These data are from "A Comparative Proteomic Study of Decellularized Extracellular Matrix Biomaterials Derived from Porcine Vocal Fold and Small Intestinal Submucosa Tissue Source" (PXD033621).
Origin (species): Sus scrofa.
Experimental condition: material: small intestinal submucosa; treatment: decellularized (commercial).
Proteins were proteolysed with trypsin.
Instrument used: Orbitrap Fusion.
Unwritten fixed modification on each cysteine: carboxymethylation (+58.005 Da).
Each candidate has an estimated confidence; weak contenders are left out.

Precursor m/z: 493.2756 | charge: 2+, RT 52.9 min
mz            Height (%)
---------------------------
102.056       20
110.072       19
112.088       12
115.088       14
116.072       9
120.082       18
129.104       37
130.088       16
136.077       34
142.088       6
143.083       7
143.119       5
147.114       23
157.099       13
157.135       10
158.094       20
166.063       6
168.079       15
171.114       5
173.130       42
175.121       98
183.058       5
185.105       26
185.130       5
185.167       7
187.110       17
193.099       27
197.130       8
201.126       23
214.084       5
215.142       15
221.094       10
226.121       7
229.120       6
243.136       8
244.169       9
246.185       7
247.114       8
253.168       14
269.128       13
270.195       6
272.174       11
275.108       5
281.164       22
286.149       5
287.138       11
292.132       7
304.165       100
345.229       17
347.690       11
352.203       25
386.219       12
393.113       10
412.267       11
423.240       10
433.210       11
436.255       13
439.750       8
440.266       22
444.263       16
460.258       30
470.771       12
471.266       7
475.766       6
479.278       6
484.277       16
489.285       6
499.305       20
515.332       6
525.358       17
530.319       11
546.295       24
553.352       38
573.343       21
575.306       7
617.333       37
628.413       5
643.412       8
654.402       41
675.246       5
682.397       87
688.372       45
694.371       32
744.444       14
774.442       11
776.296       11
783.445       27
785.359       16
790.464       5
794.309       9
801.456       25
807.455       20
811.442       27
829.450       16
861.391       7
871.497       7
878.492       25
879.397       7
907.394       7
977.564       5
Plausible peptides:
1. [+27.9949]-RLAALEER: 90%
PTMs: formylation on the N-terminus; Elemental formula: C41H72N14O14; Precursor error: +1.4 ppm; Bonds covered: 7 of 7; Source protein: Olfactomedin like 3 (OLFML3, H6UWK6); Taxon: Sus scrofa; Measured neutral mass: 984.537 Da; Stretches of unproven order: none
Assignments: 102.056 immonium E, 112.088 immonium R-NH3, 115.088 int. AA-CO, 143.083 int. AA, 157.135 int. LA-CO, 158.094 y1-NH3, 175.121 y1, 185.105 b1, 185.130 int. LA, 215.142 int. LE-CO, 243.136 int. LE, 270.195 a2, 281.164 b2-NH3, 287.138 y2-NH3, 304.165 y2, 352.203 b3-NH3, 423.240 b4-NH3, 433.210 y3, 440.266 b4, 484.277 p-H2O^2+, 525.358 a5, 546.295 y4, 553.352 b5, 617.333 y5, 654.402 a6, 682.397 b6, 688.372 y6, 783.445 y7-H2O, 801.456 y7, 811.442 b7